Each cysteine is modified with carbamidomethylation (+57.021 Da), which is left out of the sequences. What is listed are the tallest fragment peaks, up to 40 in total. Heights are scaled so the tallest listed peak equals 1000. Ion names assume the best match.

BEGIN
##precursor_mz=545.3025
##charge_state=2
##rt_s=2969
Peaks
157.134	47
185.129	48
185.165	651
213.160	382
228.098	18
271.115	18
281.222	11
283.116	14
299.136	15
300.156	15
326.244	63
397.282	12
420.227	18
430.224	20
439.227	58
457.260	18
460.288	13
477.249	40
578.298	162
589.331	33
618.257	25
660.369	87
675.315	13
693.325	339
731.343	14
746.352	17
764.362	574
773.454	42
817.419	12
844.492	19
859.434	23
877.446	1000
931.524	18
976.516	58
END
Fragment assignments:
420.227,y3
477.249,y4
578.298,y5
693.325,y6
764.362,y7
877.446,y8
439.227,y8 2+
976.516,y9
213.160,b2
326.244,b3
397.282,b4
675.315,y6-H2O
746.352,y7-H2O
859.434,y8-H2O
430.224,y8-H2O 2+
185.165,a2
157.134,internal IA-CO
185.129,internal IA
300.156,internal IAD
Plausible peptides:
* LVIADTGCLK, 99%
Mods: only the fixed ones | Chemical formula: C47H84N12O15S | Calculated monoisotopic mass: 1088.5900 Da | Error: +0.4 ppm | Intensity explained: 91% | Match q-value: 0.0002 | Protein match: 3-dehydroquinate synthase (aroB, Q3ZZN1) | Location: 163-172 | Organism: Dehalococcoides mccartyi

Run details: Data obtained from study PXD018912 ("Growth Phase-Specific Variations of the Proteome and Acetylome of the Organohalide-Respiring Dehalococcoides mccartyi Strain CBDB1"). Species of origin: Dehalococcoides mccartyi CBDB1. Sample details: strain: CBDB1; material: cells; medium: carbonate-buffered synthetic medium with acetate, hydrogen and 1,2,3-trichlorobenzene. Proteolytic enzyme: trypsin.